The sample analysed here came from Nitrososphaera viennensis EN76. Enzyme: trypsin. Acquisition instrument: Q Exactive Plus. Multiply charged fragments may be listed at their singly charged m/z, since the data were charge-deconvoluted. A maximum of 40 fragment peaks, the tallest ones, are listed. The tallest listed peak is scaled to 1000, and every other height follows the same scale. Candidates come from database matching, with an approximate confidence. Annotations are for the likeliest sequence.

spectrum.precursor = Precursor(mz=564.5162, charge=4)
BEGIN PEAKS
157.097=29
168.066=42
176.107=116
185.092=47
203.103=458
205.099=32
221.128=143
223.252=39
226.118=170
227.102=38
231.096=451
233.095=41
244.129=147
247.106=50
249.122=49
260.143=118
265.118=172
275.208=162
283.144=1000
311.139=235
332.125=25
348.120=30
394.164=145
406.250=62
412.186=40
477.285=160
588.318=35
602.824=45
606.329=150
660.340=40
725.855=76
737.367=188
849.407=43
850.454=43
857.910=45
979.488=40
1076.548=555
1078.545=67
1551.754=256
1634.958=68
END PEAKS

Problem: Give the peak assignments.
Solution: 275.208: y(2), 406.250: y(3), 477.285: y(4), 606.329: y(5), 737.367: y(6), 850.454: y(7), 979.488: y(8), 1076.548: y(9), 602.824: y(10)(2+), 660.340: y(11)(2+), 725.855: y(12)(2+), 1551.754: y(13), 857.910: y(14)(2+), 311.139: b(2), 412.186: b(3), 588.318: y(5)-H2O, 849.407: y(14)-NH3(2+), 283.144: a(2), 203.103: int(TE-CO), 205.099: int(TM-CO), 221.128: int(FT-CO), 227.102: int(PE), 231.096: int(TE), 233.095: int(TM), 244.129: int(DK), 247.106: int(YT-H2O), 249.122: int(FT), 260.143: int(MK), 265.118: int(YT), 332.125: int(MEA), 348.120: int(TMD)

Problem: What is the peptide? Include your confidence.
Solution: YFTEYTMDKPELMEAMKK (very high, 99%)

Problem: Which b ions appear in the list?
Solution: b2 and b3.

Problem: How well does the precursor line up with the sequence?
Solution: Since the calculated m/z is 564.5163, the error works out to -0.1 ppm.